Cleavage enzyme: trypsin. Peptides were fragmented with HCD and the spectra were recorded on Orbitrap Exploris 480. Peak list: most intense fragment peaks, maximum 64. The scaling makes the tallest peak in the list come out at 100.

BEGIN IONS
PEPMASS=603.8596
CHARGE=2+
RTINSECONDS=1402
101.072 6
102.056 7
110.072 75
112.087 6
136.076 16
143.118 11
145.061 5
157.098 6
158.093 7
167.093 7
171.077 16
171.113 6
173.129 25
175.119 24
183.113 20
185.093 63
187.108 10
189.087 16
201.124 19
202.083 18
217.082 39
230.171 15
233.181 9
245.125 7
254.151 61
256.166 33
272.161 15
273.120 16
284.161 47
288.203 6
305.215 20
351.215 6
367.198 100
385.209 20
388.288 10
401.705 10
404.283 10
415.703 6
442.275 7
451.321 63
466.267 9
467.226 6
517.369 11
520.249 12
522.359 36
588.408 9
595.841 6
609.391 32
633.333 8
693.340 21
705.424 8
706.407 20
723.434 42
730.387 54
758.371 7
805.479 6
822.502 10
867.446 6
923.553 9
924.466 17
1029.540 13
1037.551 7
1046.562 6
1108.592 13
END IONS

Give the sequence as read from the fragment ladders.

The neutral mass of the precursor (m/z 603.8596, 2+) is 1205.705 Da.

y ions in order from the C-terminus, measured from water plus a proton (19.018):
y1 451.321: +432.303 = K(+304.21)
y2 522.359: +71.038 = A
y3 609.391: +87.032 = S
y4 723.434: +114.043 = N
y5 822.502: +99.068 = V
y6 923.553: +101.051 = T
Intact peptide (MH+) less the final y ion: 283.16 = a gap that this step does not resolve

For the b series, read from the N-terminus and start from a proton (1.007):
b2 185.093: +184.086 = a gap consistent with P + S
b3 284.161: +99.068 = V
b4 385.209: +101.048 = T

Putting the steps together: {184.086}VTVNSAK(tmtpro). This is not a full sequence.

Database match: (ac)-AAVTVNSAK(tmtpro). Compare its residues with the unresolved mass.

184.086: (ac)-AA, 184.085 by calculation
Its calculated mass is 1205.694 Da, and the precursor gives 1205.705.

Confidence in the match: 99%
Fragment annotation:
* 143.12 = internal-AV-CO
* 157.10 = a_2
* 171.11 = internal-AV
* 173.13 = internal-VT-CO
* 183.11 = internal-VT-H2O
* 185.09 = b_2
* 201.12 = internal-VT
* 202.08 = internal-NS
* 254.15 = internal-AVT-H2O
* 256.17 = a_3
* 272.16 = internal-AVT
* 273.12 = internal-NSA
* 284.16 = b_3
* 305.22 = whole tag
* 367.20 = b_4-H2O
* 385.21 = b_4
* 451.32 = y_1
* 466.27 = b_5-H2O
* 522.36 = y_2
* 609.39 = y_3
* 705.42 = y_4-H2O
* 706.41 = y_4-NH3
* 723.43 = y_4
* 805.48 = y_5-NH3
* 822.50 = y_5
* 923.55 = y_6